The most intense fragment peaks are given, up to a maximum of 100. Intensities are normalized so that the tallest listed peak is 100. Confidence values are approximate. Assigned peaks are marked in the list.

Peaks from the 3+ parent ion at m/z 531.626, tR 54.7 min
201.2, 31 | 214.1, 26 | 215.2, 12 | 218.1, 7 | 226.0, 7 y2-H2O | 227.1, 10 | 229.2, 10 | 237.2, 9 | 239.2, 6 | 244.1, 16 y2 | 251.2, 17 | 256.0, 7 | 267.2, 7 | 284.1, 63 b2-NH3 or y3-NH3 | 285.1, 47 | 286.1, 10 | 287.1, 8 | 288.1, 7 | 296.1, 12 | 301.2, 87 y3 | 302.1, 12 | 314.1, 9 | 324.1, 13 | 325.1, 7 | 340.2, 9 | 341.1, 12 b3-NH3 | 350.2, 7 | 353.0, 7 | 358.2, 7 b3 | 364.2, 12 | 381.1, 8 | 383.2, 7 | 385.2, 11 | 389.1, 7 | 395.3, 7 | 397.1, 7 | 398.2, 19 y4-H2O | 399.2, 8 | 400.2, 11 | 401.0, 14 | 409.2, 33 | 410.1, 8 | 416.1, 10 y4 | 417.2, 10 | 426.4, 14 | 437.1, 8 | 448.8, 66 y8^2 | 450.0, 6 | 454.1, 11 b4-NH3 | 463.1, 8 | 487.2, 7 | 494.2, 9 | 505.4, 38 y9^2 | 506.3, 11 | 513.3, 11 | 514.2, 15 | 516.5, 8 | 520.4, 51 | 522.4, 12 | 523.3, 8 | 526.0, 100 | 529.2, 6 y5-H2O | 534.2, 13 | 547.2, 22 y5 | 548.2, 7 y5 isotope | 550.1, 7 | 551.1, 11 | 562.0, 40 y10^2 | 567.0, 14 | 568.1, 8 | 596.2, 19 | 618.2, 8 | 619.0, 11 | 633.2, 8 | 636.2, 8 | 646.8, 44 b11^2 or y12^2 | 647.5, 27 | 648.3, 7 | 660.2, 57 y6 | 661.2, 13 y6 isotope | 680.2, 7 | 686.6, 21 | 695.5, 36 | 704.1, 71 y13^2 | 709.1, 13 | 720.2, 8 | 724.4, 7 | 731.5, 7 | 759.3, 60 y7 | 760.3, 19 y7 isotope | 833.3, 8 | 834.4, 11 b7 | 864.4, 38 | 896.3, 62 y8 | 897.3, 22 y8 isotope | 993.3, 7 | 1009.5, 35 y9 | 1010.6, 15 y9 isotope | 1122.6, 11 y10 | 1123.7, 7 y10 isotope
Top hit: WNGLIIHVLMDGPK (confidence 99%)
Theoretical neutral mass: 1591.8545 Da
Matched intensity: 46%
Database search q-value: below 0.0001
Protein's organism: Bacillus subtilis
Precursor neutral mass: 1591.856 Da
Order taken from the database: N2-G3, P13-K14

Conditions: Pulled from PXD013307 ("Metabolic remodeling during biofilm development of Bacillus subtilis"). The biological source of the sample is Bacillus subtilis subsp. subtilis NCIB 3610 = ATCC 6051 = DSM 10. Experimental condition: strain: NCIB 3610; material: pellicle biofilm cells; time: 32 h. Proteolysis: trypsin. Precursor fragmentation: HCD. Fragment tolerance: 0.5 m/z.